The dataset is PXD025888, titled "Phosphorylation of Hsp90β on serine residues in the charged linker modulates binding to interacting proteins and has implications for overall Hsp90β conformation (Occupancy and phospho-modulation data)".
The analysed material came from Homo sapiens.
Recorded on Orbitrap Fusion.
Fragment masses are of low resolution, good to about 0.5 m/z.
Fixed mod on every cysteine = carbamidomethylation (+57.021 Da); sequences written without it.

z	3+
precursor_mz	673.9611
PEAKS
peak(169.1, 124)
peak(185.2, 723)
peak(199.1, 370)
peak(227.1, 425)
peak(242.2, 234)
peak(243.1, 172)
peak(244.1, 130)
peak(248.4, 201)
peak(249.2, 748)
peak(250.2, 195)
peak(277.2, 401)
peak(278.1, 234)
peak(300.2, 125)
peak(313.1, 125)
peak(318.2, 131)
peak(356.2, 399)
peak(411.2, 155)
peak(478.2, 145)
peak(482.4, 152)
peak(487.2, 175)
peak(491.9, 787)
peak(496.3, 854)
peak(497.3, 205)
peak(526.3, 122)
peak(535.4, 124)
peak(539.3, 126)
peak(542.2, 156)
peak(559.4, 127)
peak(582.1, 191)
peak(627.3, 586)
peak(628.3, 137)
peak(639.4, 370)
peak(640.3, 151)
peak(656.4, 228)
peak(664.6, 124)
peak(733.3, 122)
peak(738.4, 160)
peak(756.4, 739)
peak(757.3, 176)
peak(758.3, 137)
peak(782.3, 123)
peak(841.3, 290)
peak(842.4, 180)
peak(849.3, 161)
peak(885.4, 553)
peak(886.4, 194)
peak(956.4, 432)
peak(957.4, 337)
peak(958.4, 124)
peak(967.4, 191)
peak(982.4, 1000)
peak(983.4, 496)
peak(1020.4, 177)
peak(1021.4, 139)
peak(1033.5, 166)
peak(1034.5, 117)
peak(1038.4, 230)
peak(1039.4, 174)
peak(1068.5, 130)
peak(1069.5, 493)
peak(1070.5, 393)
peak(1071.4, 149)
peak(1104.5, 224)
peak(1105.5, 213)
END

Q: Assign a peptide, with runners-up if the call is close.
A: DK[Label:13C(6)15N(2)]DGDGEGAGGAPEEMPVDR[Label:13C(6)15N(4)], probability 0.99

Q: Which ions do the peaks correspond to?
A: 185.2 (y1) | 300.2 (y2) | 478.2 (y4-H2O) | 491.9 (y8^2) | 496.3 (y4) | 497.3 (y4 M+1) | 539.3 (b5) | 559.4 (b13-H2O^2) | 627.3 (y5) | 628.3 (y5 M+1) | 738.4 (y6-H2O) | 756.4 (y6) | 757.3 (y6 M+1) | 782.3 (b8) | 885.4 (y7) | 886.4 (y7 M+1) | 967.4 (b11) | 982.4 (y8) | 983.4 (y8 M+1) | 1020.4 (b12-H2O) | 1021.4 (b12-H2O M+1) | 1038.4 (b12) | 1039.4 (b12 M+1)

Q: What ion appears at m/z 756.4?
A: What appears at m/z 756.4 is y6, namely the last 6 residues (EMPVDR), charge 1+.

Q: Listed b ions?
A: b5, b8, b11 and b12.

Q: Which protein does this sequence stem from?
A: Retinoic acid receptor RXR-beta (RXRB, P28702), residues 284 to 303.

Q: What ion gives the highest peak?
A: m/z 982.4 is assigned as y8, that is, the last 8 residues (PEEMPVDR), charge 1+.